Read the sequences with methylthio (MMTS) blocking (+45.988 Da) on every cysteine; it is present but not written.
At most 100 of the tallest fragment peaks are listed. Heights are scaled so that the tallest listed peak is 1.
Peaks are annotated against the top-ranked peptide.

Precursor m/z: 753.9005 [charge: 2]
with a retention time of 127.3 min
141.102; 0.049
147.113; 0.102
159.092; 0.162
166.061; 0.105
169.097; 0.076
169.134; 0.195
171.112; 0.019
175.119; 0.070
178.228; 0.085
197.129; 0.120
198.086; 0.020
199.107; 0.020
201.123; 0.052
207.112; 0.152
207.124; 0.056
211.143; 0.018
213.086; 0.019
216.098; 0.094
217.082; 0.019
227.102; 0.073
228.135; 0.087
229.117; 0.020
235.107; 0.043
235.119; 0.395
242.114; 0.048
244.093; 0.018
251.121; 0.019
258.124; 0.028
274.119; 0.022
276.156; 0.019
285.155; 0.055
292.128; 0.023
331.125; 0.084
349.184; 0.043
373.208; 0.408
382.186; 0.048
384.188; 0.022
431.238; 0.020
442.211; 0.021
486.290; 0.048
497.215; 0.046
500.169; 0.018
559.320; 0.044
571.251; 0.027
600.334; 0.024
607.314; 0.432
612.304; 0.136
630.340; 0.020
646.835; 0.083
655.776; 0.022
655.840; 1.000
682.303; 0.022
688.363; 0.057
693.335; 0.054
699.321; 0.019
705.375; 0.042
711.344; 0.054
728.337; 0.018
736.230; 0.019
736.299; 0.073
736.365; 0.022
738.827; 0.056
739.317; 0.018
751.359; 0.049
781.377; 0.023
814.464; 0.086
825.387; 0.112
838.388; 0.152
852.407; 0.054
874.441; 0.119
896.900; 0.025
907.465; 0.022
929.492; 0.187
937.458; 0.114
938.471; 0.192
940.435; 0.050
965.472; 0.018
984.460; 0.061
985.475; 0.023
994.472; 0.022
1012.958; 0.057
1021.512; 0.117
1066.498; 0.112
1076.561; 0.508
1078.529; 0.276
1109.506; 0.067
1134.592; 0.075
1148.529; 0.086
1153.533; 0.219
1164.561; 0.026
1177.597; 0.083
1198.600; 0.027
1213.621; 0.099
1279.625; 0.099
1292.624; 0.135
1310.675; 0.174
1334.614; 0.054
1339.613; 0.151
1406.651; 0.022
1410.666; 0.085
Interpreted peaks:
147.113 y1
276.156 y2
373.208 y3
486.290 y4
600.334 y5
814.464 y7
929.492 y8
1076.561 y9
1213.621 y10
607.314 y10²⁺
1310.675 y11
655.840 y11²⁺
705.375 y12²⁺
197.129 b2
431.238 b4
693.335 b6
907.465 b8
1021.512 b9
1134.592 b10
646.835 y11-H2O²⁺
169.134 a2
199.107 PE-CO internal
207.124 PH-CO internal
211.143 LP internal
217.082 DT internal
227.102 PE internal
228.135 IN internal
235.119 PH internal
382.186 PHF internal
497.215 PHFD internal
711.344 PHFDTI internal
ID: PVPHFDTINLPEK
Probability: 99%
Mods: none | Formula: C70H107N17O20 | Calculated mass: 1505.7878 Da | Precursor mass error: -0.9 ppm | Matched intensity: 51% | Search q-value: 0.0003 | Order taken from the database: T7-I8

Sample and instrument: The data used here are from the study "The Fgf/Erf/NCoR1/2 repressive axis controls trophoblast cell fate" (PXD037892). Origin (species): Mus musculus. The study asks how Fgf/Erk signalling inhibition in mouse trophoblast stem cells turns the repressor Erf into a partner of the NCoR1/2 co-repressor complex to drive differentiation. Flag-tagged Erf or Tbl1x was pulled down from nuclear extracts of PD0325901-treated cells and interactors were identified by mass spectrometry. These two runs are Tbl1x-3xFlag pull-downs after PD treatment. Digest: trypsin. Frag. method: HCD.